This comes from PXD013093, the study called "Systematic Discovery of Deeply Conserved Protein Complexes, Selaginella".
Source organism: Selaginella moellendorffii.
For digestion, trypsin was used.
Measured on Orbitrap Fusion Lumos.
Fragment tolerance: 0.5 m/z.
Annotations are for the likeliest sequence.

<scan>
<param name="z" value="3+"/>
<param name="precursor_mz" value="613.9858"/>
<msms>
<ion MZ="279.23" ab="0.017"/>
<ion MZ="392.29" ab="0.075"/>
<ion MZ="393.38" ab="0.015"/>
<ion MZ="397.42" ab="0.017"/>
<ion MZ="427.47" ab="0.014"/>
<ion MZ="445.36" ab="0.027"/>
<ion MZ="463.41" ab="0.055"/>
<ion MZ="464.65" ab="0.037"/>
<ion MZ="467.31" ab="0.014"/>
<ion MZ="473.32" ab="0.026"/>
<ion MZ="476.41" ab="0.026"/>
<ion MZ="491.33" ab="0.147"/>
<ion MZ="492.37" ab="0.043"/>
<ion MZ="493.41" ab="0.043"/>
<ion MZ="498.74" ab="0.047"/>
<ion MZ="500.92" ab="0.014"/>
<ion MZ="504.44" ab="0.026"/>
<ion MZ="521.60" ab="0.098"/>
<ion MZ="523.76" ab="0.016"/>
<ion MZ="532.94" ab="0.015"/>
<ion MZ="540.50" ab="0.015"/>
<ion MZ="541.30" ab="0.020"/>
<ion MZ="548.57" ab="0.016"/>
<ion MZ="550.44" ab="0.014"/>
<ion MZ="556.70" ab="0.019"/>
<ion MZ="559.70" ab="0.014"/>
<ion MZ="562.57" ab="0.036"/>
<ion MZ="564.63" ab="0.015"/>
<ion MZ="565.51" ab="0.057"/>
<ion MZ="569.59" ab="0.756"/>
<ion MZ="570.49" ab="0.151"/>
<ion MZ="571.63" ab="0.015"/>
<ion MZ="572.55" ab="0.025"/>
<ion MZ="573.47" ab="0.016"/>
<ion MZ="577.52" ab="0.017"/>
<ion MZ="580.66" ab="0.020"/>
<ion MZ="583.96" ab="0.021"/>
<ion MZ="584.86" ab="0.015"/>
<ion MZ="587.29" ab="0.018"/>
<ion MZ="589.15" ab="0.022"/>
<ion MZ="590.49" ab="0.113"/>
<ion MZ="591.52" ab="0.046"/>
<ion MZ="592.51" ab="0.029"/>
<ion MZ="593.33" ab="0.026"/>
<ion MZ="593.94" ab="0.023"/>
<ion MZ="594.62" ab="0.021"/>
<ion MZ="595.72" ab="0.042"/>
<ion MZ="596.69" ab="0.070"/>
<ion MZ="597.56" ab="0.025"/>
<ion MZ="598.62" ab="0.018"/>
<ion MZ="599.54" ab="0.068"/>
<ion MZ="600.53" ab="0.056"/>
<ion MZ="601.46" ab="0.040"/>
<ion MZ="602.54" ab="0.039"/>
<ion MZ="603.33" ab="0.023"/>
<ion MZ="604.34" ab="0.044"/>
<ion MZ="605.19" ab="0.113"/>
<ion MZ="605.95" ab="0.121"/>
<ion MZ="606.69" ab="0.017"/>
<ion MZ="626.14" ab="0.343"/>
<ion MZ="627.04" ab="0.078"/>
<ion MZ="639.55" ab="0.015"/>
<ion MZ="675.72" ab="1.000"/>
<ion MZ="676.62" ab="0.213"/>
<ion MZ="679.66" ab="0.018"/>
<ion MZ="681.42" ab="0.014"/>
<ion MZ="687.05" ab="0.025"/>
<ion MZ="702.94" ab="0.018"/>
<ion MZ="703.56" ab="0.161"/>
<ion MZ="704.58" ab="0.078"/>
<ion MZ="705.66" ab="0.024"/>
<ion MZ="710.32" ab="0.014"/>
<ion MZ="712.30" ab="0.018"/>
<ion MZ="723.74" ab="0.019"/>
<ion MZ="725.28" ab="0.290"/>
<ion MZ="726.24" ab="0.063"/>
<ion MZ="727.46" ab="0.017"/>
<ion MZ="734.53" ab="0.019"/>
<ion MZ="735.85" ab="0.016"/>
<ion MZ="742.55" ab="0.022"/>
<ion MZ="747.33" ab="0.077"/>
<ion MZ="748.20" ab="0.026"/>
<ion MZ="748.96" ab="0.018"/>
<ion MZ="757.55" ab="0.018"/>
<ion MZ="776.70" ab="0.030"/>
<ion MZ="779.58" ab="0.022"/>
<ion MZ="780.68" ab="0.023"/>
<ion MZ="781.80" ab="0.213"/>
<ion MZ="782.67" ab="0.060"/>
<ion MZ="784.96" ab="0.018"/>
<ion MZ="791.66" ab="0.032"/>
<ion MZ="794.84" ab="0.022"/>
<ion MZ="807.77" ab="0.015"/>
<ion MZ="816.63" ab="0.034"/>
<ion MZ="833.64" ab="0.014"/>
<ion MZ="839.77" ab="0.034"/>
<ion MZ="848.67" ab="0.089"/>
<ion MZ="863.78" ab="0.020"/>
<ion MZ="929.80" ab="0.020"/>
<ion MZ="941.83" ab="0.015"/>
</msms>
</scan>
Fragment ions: 392.29 (b3), 393.38 (b3 13C), 491.33 (b4), 569.59 (y11(2+)), 590.49 (b5), 591.52 (b5 13C), 626.14 (y12(2+)), 675.72 (y13(2+)), 703.56 (b6), 704.58 (b6 13C), 725.28 (y14(2+)), 779.58 (y7), 781.80 (y15(2+))
Potential peptides: {"YDLVVLPGGM(+15.99)PGAEHLR": 0.99}
Elemental formula: C82H130N22O24S; Error: +0.4 ppm; Share of listed intensity explained: 52%; Cleavages seen: 6 of 16; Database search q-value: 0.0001